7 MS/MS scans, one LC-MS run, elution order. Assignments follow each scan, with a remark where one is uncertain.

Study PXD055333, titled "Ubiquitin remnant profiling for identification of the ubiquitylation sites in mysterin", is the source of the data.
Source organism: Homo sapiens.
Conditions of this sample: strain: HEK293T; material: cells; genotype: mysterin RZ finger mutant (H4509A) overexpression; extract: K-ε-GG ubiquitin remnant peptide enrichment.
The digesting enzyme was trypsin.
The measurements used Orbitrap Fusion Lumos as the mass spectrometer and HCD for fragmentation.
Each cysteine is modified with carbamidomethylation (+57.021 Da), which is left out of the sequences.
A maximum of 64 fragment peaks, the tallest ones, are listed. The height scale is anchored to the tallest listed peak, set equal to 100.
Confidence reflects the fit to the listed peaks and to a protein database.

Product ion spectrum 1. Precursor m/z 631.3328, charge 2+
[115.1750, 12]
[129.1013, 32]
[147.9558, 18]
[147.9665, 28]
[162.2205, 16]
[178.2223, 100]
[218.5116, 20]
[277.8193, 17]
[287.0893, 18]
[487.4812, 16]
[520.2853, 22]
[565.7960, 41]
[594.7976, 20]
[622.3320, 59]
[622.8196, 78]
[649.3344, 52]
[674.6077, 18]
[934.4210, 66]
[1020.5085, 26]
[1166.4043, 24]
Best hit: QLEK(+114.04)ETLMR [probable, 90%]
Theoretical neutral mass: 1260.6496 Da; Protein match: Lamin-B2 (LMNB2, Q03252); Organism: Homo sapiens; Order taken from the database: Q1-L2, E3-K4, T6-R9
Matched peaks: y4 (520.2853), p-H2O²⁺ (622.3320), p-NH3²⁺ (622.8196), y5 (649.3344), y7 (1020.5085)

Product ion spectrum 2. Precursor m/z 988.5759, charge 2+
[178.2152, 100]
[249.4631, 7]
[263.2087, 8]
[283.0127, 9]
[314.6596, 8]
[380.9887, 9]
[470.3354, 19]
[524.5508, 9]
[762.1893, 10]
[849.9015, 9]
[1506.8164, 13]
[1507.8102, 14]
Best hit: YTRPTPVQK(+114.04)HAIPIIK [possible, 60%]
Matched peaks: y4 (470.3354), b12 (1506.8164), b12 isotope (1507.8102)

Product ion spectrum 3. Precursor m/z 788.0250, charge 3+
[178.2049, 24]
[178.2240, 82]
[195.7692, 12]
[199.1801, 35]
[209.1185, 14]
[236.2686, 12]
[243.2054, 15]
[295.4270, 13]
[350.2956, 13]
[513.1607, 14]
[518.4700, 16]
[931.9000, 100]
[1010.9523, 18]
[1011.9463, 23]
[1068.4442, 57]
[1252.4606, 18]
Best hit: ILDSAPTGIK(+114.04)HDGTMCDTCR [possible, 60%]
Matched peaks: a2 (199.1801), y15²⁺ (931.9000), y17²⁺ (1010.9523), y18²⁺ (1068.4442), y10 (1252.4606)

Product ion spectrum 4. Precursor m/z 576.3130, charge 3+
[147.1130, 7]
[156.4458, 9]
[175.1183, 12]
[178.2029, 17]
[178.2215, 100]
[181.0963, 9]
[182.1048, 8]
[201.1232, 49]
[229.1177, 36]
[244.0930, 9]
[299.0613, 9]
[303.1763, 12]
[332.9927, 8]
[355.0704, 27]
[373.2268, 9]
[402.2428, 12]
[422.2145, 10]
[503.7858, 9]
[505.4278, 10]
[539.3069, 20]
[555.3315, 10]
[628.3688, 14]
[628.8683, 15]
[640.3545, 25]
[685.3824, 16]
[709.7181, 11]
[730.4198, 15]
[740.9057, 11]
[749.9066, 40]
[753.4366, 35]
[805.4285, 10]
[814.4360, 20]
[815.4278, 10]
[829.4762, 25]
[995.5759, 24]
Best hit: VEENFLK(+114.04)LTHVQR [confident, 99%]
Theoretical neutral mass: 1725.9162 Da; Protein match: PAT complex subunit CCDC47 (CCDC47, Q96A33); Organism: Homo sapiens; Order taken from the database: F5-L6
Matched peaks: y1 (175.1183), a2 (201.1232), b2 (229.1177), internal EN (244.0930), y2 (303.1763), y3 (402.2428), y4 (539.3069), y9²⁺ (628.3688), y9²⁺ isotope (628.8683), y5 (640.3545), y10²⁺ (685.3824), y11-H2O²⁺ (740.9057), y11²⁺ (749.9066), y6 (753.4366), y12-H2O²⁺ (805.4285), y12²⁺ (814.4360), y7 (995.5759)

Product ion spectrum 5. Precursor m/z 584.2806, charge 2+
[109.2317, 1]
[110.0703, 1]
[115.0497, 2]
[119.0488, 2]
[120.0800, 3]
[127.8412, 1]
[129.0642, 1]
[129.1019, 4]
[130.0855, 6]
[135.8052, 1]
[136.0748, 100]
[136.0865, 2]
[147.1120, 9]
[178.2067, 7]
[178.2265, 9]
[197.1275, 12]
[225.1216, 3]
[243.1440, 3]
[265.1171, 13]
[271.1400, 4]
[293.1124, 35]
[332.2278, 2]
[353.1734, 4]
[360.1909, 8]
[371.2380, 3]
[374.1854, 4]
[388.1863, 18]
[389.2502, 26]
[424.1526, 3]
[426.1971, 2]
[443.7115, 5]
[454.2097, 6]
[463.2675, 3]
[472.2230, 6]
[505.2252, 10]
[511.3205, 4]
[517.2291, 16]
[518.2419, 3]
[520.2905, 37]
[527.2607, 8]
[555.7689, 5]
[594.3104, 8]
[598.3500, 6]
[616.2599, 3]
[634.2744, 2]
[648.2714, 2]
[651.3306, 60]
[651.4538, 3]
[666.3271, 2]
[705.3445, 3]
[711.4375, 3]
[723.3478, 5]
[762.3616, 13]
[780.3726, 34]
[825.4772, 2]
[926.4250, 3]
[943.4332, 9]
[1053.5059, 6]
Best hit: (-17.03)-QLYEMMK(+114.04)K [confident, 99%]
Theoretical neutral mass: 1166.5464 Da; Protein match: Glycerol kinase 5 (GK5, Q6ZS86); Organism: Homo sapiens; Order taken from the database: Q1-L2
Matched peaks: y1-H2O (129.1019), y1-NH3 (130.0855), imm Y (136.0748), y1 (147.1120), a2 (197.1275), b2 (225.1216), internal YE-CO (265.1171), internal YE (293.1124), a3 (360.1909), y2-H2O (371.2380), internal MK(+114.04) (374.1854), b3 (388.1863), y2 (389.2502), internal YEM (424.1526), y6²⁺ (472.2230), internal MMK(+114.04) (505.2252), b4 (517.2291), y3 (520.2905), b5 (648.2714), y4 (651.3306), y5-H2O (762.3616), y5 (780.3726), y6 (943.4332)

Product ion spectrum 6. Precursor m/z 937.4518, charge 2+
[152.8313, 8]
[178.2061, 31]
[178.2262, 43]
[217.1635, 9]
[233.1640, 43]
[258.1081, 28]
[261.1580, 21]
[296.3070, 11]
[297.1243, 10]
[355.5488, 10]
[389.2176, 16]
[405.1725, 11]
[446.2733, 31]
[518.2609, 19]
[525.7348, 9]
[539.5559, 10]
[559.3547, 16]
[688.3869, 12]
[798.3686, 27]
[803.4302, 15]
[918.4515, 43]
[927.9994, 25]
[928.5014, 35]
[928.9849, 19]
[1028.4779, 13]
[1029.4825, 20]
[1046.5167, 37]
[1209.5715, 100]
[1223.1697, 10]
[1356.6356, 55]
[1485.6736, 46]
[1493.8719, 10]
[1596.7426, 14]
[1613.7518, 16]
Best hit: FLQEFYQDDELGK(+114.04)K [confident, 98%]
Theoretical neutral mass: 1872.8894 Da; Protein match: DNA replication licensing factor MCM7 (MCM7, P33993); Organism: Homo sapiens; Order taken from the database: F1-L2, K13-K14
Matched peaks: a2 (233.1640), internal QE (258.1081), b2 (261.1580), b3 (389.2176), y3 (446.2733), b4 (518.2609), y4 (559.3547), y5 (688.3869), y12-H2O²⁺ (798.3686), y6 (803.4302), y7 (918.4515), y8-NH3 (1029.4825), y8 (1046.5167), y9 (1209.5715), y10 (1356.6356), b12 (1485.6736), y12-NH3 (1596.7426), y12 (1613.7518)

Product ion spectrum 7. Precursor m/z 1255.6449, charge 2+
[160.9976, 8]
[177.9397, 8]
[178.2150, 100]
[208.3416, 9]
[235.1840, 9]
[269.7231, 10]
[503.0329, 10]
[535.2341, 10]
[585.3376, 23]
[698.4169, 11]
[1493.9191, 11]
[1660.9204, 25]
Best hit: LYSEDELPAEFK(+114.04)LYLPVQNK [possible, 60%]
Matched peaks: y5 (585.3376), y6 (698.4169), y13 (1660.9204)